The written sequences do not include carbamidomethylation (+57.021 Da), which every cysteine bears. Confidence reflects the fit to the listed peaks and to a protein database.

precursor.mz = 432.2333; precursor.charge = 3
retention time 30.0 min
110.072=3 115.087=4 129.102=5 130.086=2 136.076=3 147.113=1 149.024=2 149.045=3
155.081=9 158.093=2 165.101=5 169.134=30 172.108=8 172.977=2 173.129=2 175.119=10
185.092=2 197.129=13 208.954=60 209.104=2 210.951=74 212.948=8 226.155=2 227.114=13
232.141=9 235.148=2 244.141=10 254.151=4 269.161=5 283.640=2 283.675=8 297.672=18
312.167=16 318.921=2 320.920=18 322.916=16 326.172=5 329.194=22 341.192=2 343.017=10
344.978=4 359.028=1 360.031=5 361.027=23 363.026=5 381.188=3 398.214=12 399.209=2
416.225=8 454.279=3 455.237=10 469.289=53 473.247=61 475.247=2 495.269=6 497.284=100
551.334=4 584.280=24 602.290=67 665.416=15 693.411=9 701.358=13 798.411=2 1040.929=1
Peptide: SRPGVPVEGSPGR [99%]
Elemental formula: C54H91N19O18
Precursor mass error: -0.7 ppm
From protein: Metal transporter CNNM3 (CNNM3, Q8NE01)
Organism: Homo sapiens
Observed mass: 1293.678 Da
Residues the ladder does not order: S1-R2
Fragment assignments: int PG (155.081), y1-NH3 (158.093), y3^2+ (165.101), int VP-CO (169.134), y1 (175.119), int SP (185.092), int VP (197.129), b2-NH3 (227.114), y2 (232.141), b2 (244.141), int PGV (254.151), b6^2+ (297.672), y3-NH3 (312.167), int PVE (326.172), y3 (329.194), b3 (341.192), b4-NH3 (381.188), b4 (398.214), y4 (416.225), y5-H2O (455.237), a5 (469.289), y5 (473.247), b5 (497.284), y6-H2O (584.280), y6 (602.290), b7 (693.411), y7 (701.358), y8 (798.411)

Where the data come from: Biological source: Homo sapiens. The data were collected using HCD fragmentation.